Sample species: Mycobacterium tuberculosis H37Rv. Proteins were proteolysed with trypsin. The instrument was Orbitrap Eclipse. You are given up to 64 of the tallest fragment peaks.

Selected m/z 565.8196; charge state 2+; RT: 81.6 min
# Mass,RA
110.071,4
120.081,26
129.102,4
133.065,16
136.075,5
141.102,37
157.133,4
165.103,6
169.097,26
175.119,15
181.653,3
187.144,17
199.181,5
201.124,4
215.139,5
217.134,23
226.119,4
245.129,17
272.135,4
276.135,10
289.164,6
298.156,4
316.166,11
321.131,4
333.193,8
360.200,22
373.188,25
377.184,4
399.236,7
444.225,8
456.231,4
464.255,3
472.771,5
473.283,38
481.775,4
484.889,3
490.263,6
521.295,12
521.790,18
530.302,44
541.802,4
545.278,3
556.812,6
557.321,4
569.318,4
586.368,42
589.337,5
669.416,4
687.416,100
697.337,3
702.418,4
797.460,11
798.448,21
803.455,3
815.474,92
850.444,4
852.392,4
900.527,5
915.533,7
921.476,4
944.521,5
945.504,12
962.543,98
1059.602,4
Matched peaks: y1 +R 175.119; y2 +N 289.164; y3 +A 360.200; y4 +L 473.283; y5 +L 586.368; y6 +T 687.416; y7 +Q 815.474; y8 +F 962.543; y8^2+ 481.775; y9 +P 1059.602; y9^2+ 530.302; b2 +AP 169.097; b3 +F 316.166; b4 +Q 444.225; b5 +T 545.278; y2-17 272.135; y7-18 797.460; y7-17 798.448; y7-18^2+ 399.236; y8-18^2+ 472.771; y9-18^2+ 521.295; y9-17^2+ 521.790; b3-18 298.156; a2 141.102; prec-18^2+ 556.812; int(TL-28) 187.144; int(TL) 215.139; int(PF-28) 217.134; int(PF) 245.129; int(FQ) 276.135; int(PFQ) 373.188; int(FQT) 377.184; immonium F 120.081
Match: APFQTLLANR
ID confidence: 99%
Calculated monoisotopic mass: 1129.6244 Da
Error: +0.2 ppm
Matched intensity: 83%
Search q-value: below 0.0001
Source protein: Uncharacterized protein Rv1109c (Rv1109c, P9WM59)
Residues: 196-205
Neutral mass: 1129.625 Da
Residues the ladder does not order: none